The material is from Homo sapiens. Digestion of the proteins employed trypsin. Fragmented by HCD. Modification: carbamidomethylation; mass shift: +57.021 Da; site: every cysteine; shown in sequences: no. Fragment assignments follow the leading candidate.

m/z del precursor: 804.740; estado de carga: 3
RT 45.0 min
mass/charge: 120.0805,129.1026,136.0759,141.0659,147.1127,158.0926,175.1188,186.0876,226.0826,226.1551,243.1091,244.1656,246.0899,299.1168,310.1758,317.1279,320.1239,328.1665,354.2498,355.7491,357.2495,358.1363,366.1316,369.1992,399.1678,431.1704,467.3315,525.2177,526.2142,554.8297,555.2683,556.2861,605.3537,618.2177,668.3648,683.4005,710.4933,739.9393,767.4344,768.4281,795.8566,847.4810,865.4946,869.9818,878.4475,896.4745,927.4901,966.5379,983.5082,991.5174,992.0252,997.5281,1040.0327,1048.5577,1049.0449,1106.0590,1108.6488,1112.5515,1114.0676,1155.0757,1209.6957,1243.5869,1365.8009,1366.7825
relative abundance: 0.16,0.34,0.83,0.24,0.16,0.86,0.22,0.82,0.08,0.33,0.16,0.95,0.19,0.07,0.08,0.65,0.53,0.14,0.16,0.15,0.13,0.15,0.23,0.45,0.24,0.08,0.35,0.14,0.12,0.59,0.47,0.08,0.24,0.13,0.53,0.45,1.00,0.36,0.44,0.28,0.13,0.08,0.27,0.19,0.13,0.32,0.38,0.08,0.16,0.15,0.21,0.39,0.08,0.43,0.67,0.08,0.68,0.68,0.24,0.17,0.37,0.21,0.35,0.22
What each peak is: [(129.1026, "y1-H2O"), (147.1127, "y1"), (158.0926, "a2"), (186.0876, "b2"), (226.1551, "y2-H2O"), (243.1091, "internal NQ"), (244.1656, "y2"), (246.0899, "internal MN"), (299.1168, "b3-H2O"), (317.1279, "b3"), (354.2498, "internal PKK"), (355.7491, "y6^2"), (357.2495, "y3"), (358.1363, "internal NQD"), (399.1678, "internal PWD"), (431.1704, "b4"), (467.3315, "y4-H2O"), (554.8297, "y9^2"), (605.3537, "y10^2"), (683.4005, "y12^2"), (710.4933, "y6"), (739.9393, "y13^2"), (869.9818, "y15^2"), (927.4901, "y16^2"), (991.5174, "y17^2"), (992.0252, "y17^2 isotope"), (1040.0327, "y18-NH3^2"), (1108.6488, "y9"), (1114.0676, "y19^2"), (1209.6957, "y10"), (1365.8009, "y12")]
Sequence: NAMNQDMEIGVTPWDPKKIPK [almost certain]
Matched intensity: 55% | Bonds covered: 13 of 20 | From protein: G protein-activated inward rectifier potassium channel 4 (KCNJ5, P48544) | Protein positions: 7-27 | Taxon: Homo sapiens